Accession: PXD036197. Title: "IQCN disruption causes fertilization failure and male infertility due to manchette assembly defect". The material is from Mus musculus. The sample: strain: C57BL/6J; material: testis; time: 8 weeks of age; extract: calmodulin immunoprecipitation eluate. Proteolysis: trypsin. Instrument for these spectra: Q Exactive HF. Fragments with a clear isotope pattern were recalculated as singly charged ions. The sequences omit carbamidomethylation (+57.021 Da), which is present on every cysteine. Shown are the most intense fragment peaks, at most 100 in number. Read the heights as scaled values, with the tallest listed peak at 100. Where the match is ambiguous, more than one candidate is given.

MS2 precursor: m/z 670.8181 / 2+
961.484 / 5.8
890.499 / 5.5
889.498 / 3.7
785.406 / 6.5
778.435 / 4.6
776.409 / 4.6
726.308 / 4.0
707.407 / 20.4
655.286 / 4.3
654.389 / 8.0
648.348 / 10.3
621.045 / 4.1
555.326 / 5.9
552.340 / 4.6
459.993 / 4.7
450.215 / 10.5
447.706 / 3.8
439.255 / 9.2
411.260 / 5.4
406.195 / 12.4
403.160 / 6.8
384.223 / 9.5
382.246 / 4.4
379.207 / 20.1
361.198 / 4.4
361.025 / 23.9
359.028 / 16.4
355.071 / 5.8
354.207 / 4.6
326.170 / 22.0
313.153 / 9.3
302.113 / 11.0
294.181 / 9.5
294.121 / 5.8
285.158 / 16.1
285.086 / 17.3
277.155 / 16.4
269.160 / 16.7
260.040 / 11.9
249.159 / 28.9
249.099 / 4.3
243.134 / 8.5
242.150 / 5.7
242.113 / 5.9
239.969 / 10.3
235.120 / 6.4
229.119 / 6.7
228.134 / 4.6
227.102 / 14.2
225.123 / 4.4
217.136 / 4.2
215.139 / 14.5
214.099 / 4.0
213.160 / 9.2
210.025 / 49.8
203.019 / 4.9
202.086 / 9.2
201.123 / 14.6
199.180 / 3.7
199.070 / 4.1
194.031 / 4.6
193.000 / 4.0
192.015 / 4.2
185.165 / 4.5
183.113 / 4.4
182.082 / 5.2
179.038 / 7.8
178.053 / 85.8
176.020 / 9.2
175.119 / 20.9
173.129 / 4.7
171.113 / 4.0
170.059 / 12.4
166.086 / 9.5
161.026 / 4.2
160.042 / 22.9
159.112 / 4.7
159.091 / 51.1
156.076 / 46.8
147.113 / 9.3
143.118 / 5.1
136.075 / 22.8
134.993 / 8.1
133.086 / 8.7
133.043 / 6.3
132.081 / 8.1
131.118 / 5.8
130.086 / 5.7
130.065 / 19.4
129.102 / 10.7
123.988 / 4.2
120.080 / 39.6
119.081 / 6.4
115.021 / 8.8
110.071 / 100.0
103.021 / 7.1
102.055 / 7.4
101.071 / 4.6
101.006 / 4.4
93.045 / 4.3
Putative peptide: WDTCAPEVILH (fairly confident, 85%)
Monoisotopic mass: 1339.6231 Da
Mass error: -1.1 ppm
Bonds covered: 6 of 10
Protein match: 3'(2'),5'-bisphosphate nucleotidase 1 (Bpnt1, Q9Z0S1)
Protein's organism: Mus musculus
Termini: one end was not made by the enzyme
Order not fixed by the main ion series: W1-D2, C4-A5, P6-V8
Peak assignments: 156.076: y1, 269.160: y2, 382.246: y3, 707.407: y6, 354.207: y6++, 302.113: b2, 403.160: b3, 326.170: int PEV, 439.255: int PEVI, 552.340: int PEVIL, 102.055: E immonium, 110.071: H immonium, 133.043: C(cam) immonium, 159.091: W immonium